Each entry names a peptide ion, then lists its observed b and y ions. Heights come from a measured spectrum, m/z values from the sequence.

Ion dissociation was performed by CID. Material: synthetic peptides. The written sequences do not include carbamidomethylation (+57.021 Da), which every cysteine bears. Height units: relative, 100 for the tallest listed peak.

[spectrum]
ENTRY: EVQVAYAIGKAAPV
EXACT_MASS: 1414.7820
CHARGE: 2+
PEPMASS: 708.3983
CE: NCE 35
n  mass/charge  height [%]  Ion
1  215.1390  21.0  y2
2  229.1183  0.1  b2
3  286.1761  2.3  y3
4  328.2105  0.5  y7++
5  357.1768  1.1  b3
6  357.2133  1.1  y4
7  445.2607  0.1  y9++
8  456.2453  0.6  b4
9  480.7793  0.1  y10++
10  485.3082  5.8  y5
11  527.2824  1.5  b5
12  530.2953  0.6  b10++
13  530.3135  0.6  y11++
14  542.3297  9.5  y6
15  565.8138  4.3  b11++
16  594.3428  0.6  y12++
17  601.3324  7.7  b12++
18  649.8588  5.6  b13++
19  655.4138  3.6  y7
20  690.3457  4.5  b6
21  726.4509  3.2  y8
22  761.3828  3.4  b7
23  874.4669  8.6  b8
24  889.5142  3.3  y9
25  931.4883  6.1  b9
26  960.5513  1.8  y10
27  1059.5834  2.9  b10
28  1059.6198  2.9  y11
29  1130.6205  5.5  b11
30  1187.6783  0.2  y12
31  1201.6576  100.0  b12
32  1298.7103  0.1  b13

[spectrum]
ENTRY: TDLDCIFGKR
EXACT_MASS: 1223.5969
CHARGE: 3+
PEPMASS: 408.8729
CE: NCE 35
n  mass/charge  height [%]  Ion
1  152.1106  0.1  y2++
2  175.1190  0.9  y1
3  180.6213  0.3  y3++
4  217.0819  16.8  b2
5  254.1555  1.2  y4++
6  303.2139  0.3  y2
7  310.6976  0.5  y5++
8  330.1660  2.1  b3
9  360.2354  1.1  y3
10  390.7129  8.7  y6++
11  445.1929  1.1  b4
12  448.2263  14.2  y7++
13  504.7684  100.0  y8++
14  507.3038  2.8  y4
15  562.2819  21.9  y9++
16  605.2236  0.6  b5
17  620.3879  0.3  y5
18  718.3076  0.5  b6
19  780.4185  0.1  y6
20  865.3760  0.1  b7
21  895.4454  0.1  y7

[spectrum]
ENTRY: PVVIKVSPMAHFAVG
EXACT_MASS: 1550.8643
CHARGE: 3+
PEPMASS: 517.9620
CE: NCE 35
n  mass/charge  height [%]  Ion
1  175.1077  5.4  y2
2  197.1284  10.2  b2
3  246.1448  1.1  y3
4  269.1916  0.4  b5++
5  296.1969  5.7  b3
6  301.1583  0.4  y6++
7  318.7258  2.5  b6++
8  362.2418  3.2  b7++
9  366.6785  0.4  y7++
10  393.2133  2.8  y4
11  409.2809  4.4  b4
12  410.7682  2.7  b8++
13  415.2049  9.6  y8++
14  458.7209  3.0  y9++
15  476.2884  3.1  b9++
16  508.2551  1.9  y10++
17  511.8070  0.3  b10++
18  530.2722  1.4  y5
19  537.3759  2.1  b5
20  572.3026  5.6  y11++
21  580.3364  29.1  b11++
22  601.3093  2.5  y6
23  628.8446  11.1  y12++
24  636.4443  4.2  b6
25  653.8707  9.2  b12++
26  678.3788  94.6  y13++
27  689.3892  100.0  b13++
28  723.4763  3.5  b7
29  727.9130  16.9  y14++
30  732.3497  2.7  y7
31  738.9234  34.8  b14++
32  820.5291  0.1  b8
33  829.4025  6.0  y8
34  916.4346  3.1  y9
35  951.5696  0.1  b9
36  1015.5030  1.8  y10
37  1022.6067  1.3  b10
38  1143.5979  0.5  y11
39  1159.6656  0.1  b11

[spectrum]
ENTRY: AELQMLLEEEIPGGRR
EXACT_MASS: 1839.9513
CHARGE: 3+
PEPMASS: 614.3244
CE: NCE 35
n  mass/charge  height [%]  Ion
1  175.1190  0.1  y1
2  201.0870  7.3  b2
3  223.1351  0.1  y4++
4  271.6615  2.6  y5++
5  314.1711  3.7  b3
6  328.2036  1.3  y6++
7  331.2201  0.7  y2
8  388.2415  0.3  y3
9  392.7249  0.8  y7++
10  442.2296  2.7  b4
11  445.2630  1.0  y4
12  457.2462  3.0  y8++
13  521.7675  8.9  y9++
14  542.3157  3.0  y5
15  573.2701  3.5  b5
16  578.3094  17.7  y10++
17  634.8515  22.2  y11++
18  655.3998  0.4  y6
19  686.3542  3.0  b6
20  700.3718  45.5  y12++
21  764.4011  46.9  y13++
22  784.4424  0.6  y7
23  799.4382  1.9  b7
24  820.9431  100.0  y14++
25  885.4644  3.1  y15++
26  913.4850  0.2  y8
27  928.4808  0.7  b8
28  1042.5276  0.1  y9
29  1057.5234  0.1  b9
30  1155.6117  0.1  y10
31  1186.5660  0.4  b10
32  1299.6500  0.4  b11

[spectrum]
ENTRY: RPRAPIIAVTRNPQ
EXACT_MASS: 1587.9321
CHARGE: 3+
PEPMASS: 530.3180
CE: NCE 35
n  mass/charge  height [%]  Ion
1  205.6348  7.1  b3++
2  241.1533  7.2  b4++
3  244.1292  22.0  y2
4  254.1611  6.9  b2
5  289.6797  2.9  b5++
6  308.1641  1.7  y5++
7  346.2217  19.1  b6++
8  357.6983  3.4  y6++
9  358.1721  5.3  y3
10  393.2169  3.9  y7++
11  402.7638  16.9  b7++
12  410.2623  4.7  b3
13  438.2823  39.6  b8++
14  449.7589  91.1  y8++
15  487.8165  100.0  b9++
16  506.3009  8.0  y9++
17  514.2732  14.8  y4
18  538.3404  8.6  b10++
19  554.8273  2.6  y10++
20  578.3521  3.4  b5
21  590.3458  1.5  y11++
22  615.3209  57.0  y5
23  616.3909  31.3  b11++
24  668.3964  6.7  y12++
25  673.4124  34.2  b12++
26  691.4362  7.3  b6
27  714.3893  43.8  y6
28  716.9228  72.3  y13++
29  721.9388  40.6  b13++
30  785.4265  51.0  y7
31  804.5203  3.7  b7
32  875.5574  2.9  b8
33  898.5105  14.3  y8
34  974.6258  0.5  b9
35  1011.5945  0.9  y9
36  1075.6735  1.7  b10
37  1108.6473  9.8  y10
38  1179.6844  3.1  y11
39  1335.7855  0.1  y12